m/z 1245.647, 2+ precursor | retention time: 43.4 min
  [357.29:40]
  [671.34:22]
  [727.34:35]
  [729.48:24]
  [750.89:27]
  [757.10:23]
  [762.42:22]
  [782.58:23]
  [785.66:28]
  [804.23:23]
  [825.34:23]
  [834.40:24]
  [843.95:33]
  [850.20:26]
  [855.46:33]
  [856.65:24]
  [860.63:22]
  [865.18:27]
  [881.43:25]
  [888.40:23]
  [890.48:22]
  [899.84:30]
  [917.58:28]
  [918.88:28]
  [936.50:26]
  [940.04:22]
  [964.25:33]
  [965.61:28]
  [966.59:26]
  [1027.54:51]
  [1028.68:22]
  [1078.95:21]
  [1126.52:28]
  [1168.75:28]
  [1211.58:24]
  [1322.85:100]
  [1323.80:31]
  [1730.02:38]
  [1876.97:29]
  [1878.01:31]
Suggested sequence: AGN[Deamidated]SVALFEDYPVVGDAIASGVPLK, 0.70; AGNSVALFEDYPVVGDAIASGVPLK picked at isotope +1, 0.05; anything else, 0.25
A deamidated peptide is hard to tell from a heavier isotope of the unmodified one.
Peak labels (top candidate): 357.29 y3 | 671.34 y7 | 855.46 y9 | 890.48 b9 | 1027.54 y11 | 1028.68 y11 iso1 | 1126.52 y12 | 1168.75 b11 | 1322.85 y14 | 1323.80 y14 iso1 | 1730.02 y17 | 1876.97 y18 | 1878.01 y18 iso1

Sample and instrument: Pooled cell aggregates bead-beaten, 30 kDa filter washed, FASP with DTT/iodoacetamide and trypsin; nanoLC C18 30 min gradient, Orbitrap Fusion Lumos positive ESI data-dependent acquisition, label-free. The sample: organism: enrichment culture (Acetobacterium wieringae and Comamonas sp.); material: cells; medium: H2/bicarbonate minimal medium; treatment: no isoprene; time: 10 days. The digestion used trypsin. The peptide ions were fragmented by HCD; the mass spectrometer was Orbitrap Fusion Lumos. The fragment scans are low resolution (about ±0.5 m/z).